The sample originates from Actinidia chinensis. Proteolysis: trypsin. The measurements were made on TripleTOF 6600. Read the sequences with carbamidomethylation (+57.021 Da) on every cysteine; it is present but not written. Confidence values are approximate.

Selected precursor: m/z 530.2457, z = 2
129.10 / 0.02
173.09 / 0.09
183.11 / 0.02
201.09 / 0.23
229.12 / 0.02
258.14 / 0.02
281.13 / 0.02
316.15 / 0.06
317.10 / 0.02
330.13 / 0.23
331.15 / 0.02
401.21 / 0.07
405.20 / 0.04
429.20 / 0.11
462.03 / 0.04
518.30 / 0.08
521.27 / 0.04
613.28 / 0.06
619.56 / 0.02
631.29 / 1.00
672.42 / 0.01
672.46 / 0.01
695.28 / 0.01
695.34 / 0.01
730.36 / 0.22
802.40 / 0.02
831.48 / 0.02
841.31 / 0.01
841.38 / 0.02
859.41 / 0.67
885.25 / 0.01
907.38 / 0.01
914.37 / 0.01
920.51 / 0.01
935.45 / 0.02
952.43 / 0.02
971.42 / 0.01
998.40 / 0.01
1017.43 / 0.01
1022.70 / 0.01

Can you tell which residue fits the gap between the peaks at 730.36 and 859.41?
The observed gap, 129.05, agrees with the residue mass of glutamate (E), 129.04.

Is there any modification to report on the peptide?
No, there is none to report.

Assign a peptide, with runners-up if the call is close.
  AEEVPEEEK - 0.99

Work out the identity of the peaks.
173.09 is a2; 201.09 is b2; 258.14 is y2-H2O; 316.15 is y5++; 330.13 is b3; 401.21 is a4; 405.20 is y3; 429.20 is b4; 613.28 is y5-H2O; 631.29 is y5; 730.36 is y6; 841.38 is y7-H2O; 859.41 is y7; 971.42 is y8-NH3

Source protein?
ubiquitinyl hydrolase 1 (CEY00_Acc08372, A0A2R6R7N1), residues 755 to 763.